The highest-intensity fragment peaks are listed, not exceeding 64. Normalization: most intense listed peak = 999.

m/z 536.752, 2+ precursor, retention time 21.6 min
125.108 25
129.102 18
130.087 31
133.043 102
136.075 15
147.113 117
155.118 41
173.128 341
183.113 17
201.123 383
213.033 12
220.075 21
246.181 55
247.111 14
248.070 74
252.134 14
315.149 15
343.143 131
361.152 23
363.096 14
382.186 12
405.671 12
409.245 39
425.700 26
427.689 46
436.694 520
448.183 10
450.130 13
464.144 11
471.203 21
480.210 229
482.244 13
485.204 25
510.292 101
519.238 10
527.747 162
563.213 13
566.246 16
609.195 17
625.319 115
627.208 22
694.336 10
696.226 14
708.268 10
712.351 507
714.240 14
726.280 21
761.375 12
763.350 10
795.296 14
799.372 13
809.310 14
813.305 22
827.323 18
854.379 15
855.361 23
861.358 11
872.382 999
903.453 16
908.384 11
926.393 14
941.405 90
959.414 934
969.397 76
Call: LSC[+57.0215]SDTYVK
Confidence in the match: confident, 99%
Other candidates: none
Molecular formula: C45H73N11O17S
Neutral mass: 1071.489 Da
Identified fragments:
872.382: y7
959.414: y8
436.694: y7 2+
712.351: y6
201.123: b2
173.128: a2
480.210: y8 2+
527.747: precursor-H2O 2+
343.143: b3-H2O
147.113: y1
625.319: y5
133.043: immonium C(cam)
510.292: y4
941.405: y8-H2O
248.070: int. SC[+57.0215]
246.181: y2
427.689: y7-H2O 2+
409.245: y3
130.087: y1-NH3
361.152: b3
855.361: y7-NH3
220.075: int. SC[+57.0215]-CO
471.203: y8-H2O 2+
129.102: y1-H2O
827.323: b7
183.113: b2-H2O
136.075: immonium Y
854.379: y7-H2O
809.310: b7-H2O
363.096: int. C[+57.0215]SD
926.393: b8
450.130: int. SC[+57.0215]SD
563.213: b5
908.384: b8-H2O
464.144: int. C[+57.0215]SDT
694.336: y6-H2O
448.183: b4

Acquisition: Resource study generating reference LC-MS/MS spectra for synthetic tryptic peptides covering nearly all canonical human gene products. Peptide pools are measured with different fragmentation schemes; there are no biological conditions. Conditions of this sample: run type: standard. These are HCD spectra. The peptides are synthetic standards.